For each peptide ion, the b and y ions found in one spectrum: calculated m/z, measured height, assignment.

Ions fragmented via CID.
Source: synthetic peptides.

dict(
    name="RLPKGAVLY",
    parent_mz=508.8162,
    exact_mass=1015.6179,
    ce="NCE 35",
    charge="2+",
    peak_list={182.081: (0.120, "y1"), 270.192: (0.250, "b2"), 295.165: (0.250, "y2"), 312.203: (0.040, "b6(2+)"), 361.737: (0.230, "b7(2+)"), 367.245: (0.030, "b3"), 394.234: (0.020, "y3"), 418.279: (1.000, "b8(2+)"), 465.271: (0.020, "y4"), 495.340: (0.310, "b4"), 552.362: (0.040, "b5"), 623.399: (0.160, "b6"), 722.467: (0.450, "b7"), 747.440: (0.050, "y7"), 835.551: (0.100, "b8"), 860.524: (0.010, "y8")}
)

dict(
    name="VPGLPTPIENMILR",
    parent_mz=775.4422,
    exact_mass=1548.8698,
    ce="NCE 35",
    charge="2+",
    peak_list={254.150: (0.030, "b3"), 367.234: (0.120, "b4"), 493.279: (0.080, "y8(2+)"), 565.334: (0.030, "b6"), 592.329: (0.060, "y10(2+)"), 646.370: (0.030, "y5"), 648.871: (0.020, "y11(2+)"), 662.387: (0.020, "b7"), 725.908: (0.270, "y13(2+)"), 985.550: (0.190, "y8"), 1086.598: (0.030, "y9"), 1183.650: (1.000, "y10"), 1353.756: (0.050, "y12"), 1375.765: (0.010, "b13")}
)

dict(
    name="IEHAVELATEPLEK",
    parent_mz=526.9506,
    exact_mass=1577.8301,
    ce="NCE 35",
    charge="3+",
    peak_list={195.123: (0.010, "y3(2+)"), 226.119: (0.040, "b4(2+)"), 243.134: (0.120, "b2"), 243.650: (0.080, "y4(2+)"), 275.653: (0.020, "b5(2+)"), 276.155: (0.040, "y2"), 308.171: (0.020, "y5(2+)"), 340.174: (0.110, "b6(2+)"), 358.695: (0.220, "y6(2+)"), 380.193: (0.290, "b3"), 389.239: (0.020, "y3"), 394.213: (0.310, "y7(2+)"), 396.716: (0.220, "b7(2+)"), 432.235: (0.800, "b8(2+)"), 451.230: (0.180, "b4"), 482.759: (0.250, "b9(2+)"), 486.292: (0.350, "y4"), 515.277: (0.610, "y9(2+)"), 547.280: (0.140, "b10(2+)"), 550.298: (0.060, "b5"), 564.811: (0.020, "y10(2+)"), 595.806: (0.080, "b11(2+)"), 600.330: (0.070, "y11(2+)"), 615.335: (0.340, "y5"), 652.348: (0.070, "b12(2+)"), 668.859: (0.100, "y12(2+)"), 679.341: (0.330, "b6"), 716.383: (1.000, "y6"), 716.870: (0.440, "b13(2+)"), 733.380: (0.060, "y13(2+)"), 787.420: (0.210, "y7"), 792.425: (0.190, "b7"), 863.462: (0.120, "b8"), 900.504: (0.020, "y8"), 964.510: (0.010, "b9")}
)

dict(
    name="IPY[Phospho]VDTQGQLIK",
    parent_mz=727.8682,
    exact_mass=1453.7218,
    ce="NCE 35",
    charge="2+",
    peak_list={260.197: (0.010, "y2"), 373.281: (0.020, "y3"), 454.174: (0.040, "b3"), 501.340: (0.010, "y4"), 553.242: (0.030, "b4"), 558.361: (0.060, "y5"), 668.269: (0.100, "b5"), 671.326: (1.000, "y11(2+)"), 686.420: (0.030, "y6"), 769.317: (0.020, "b6"), 787.467: (0.100, "y7"), 897.375: (0.040, "b7"), 902.494: (0.100, "y8"), 954.397: (0.020, "b8"), 1001.563: (0.080, "y9"), 1082.455: (0.080, "b9"), 1195.539: (0.080, "b10"), 1244.592: (0.080, "y10"), 1308.624: (0.050, "b11"), 1341.645: (0.010, "y11")}
)

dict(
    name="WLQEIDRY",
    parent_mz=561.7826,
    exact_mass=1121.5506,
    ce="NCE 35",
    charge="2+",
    peak_list={182.081: (0.030, "y1"), 283.650: (0.040, "y4(2+)"), 300.171: (0.250, "b2"), 338.182: (0.100, "y2"), 412.201: (0.100, "y6(2+)"), 428.229: (0.120, "b3"), 453.209: (0.250, "y3"), 468.743: (0.030, "y7(2+)"), 471.246: (0.090, "b7(2+)"), 566.293: (0.040, "y4"), 670.356: (0.070, "b5"), 695.336: (0.390, "y5"), 785.383: (0.030, "b6"), 823.394: (1.000, "y6"), 936.479: (0.070, "y7"), 941.484: (0.040, "b7")}
)

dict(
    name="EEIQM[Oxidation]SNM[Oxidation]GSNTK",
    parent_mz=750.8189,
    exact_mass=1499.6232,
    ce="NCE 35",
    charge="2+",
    peak_list={248.160: (0.130, "y2"), 259.092: (0.080, "b2"), 362.203: (0.110, "y3"), 372.177: (0.030, "b3"), 449.235: (0.190, "y4"), 500.235: (0.110, "b4"), 501.205: (0.050, "y9(2+)"), 506.257: (0.550, "y5"), 565.234: (1.000, "y10(2+)"), 621.776: (0.740, "y11(2+)"), 647.271: (0.080, "b5"), 653.292: (0.330, "y6"), 686.298: (0.060, "y12(2+)"), 734.303: (0.230, "b6"), 767.335: (0.320, "y7"), 848.345: (0.070, "b7"), 854.367: (0.900, "y8"), 995.381: (0.040, "b8"), 1001.403: (0.600, "y9"), 1129.461: (0.240, "y10"), 1139.434: (0.020, "b10"), 1354.525: (0.030, "b12")}
)